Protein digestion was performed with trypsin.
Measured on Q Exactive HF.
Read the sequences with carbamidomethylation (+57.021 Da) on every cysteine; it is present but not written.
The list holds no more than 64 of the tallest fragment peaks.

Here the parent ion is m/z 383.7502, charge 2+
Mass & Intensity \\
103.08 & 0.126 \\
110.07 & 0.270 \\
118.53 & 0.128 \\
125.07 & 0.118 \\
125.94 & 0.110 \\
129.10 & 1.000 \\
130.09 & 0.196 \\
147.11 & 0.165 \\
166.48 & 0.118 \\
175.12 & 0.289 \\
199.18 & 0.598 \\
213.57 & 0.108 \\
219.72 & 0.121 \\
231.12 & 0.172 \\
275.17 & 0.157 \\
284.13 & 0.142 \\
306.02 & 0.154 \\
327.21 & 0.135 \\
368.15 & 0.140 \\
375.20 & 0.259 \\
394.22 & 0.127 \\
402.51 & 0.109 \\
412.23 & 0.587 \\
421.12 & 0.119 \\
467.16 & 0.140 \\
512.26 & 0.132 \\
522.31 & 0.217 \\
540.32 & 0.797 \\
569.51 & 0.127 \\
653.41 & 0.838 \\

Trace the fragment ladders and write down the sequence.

The precursor appears at m/z 383.7502 with charge 2+; its neutral mass is 765.486 Da.

y-ion ladder, read starting at the C-terminus, from H2O plus a proton (19.018):
y1 147.11: +128.09 = K
y? 275.17: +128.06 = possibly Q, or A + G (order not shown)
y? 412.23: +137.06 = H
y? 540.32: +128.09 = K
y? 653.41: +113.09 = L/I
End of the y ladder to MH+: 113.08 = L/I

Combined: LLKH[gap 128.06]K. These steps give only the mass of each gap. Mass does not tell L from I, so L stands for either.

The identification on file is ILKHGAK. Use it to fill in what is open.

GA weighs 128.059, for the gap of 128.06.
Total: 765.486 Da calculated, 765.486 Da from the precursor.

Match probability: 0.98
Marked peaks: 110.07 = imm. H | 129.10 = y1-18 | 130.09 = y1-17 | 147.11 = y1 | 199.18 = a2 | 275.17 = y3 | 327.21 = y6(2+) | 394.22 = y4-18 | 412.23 = y4 | 540.32 = y5 | 653.41 = y6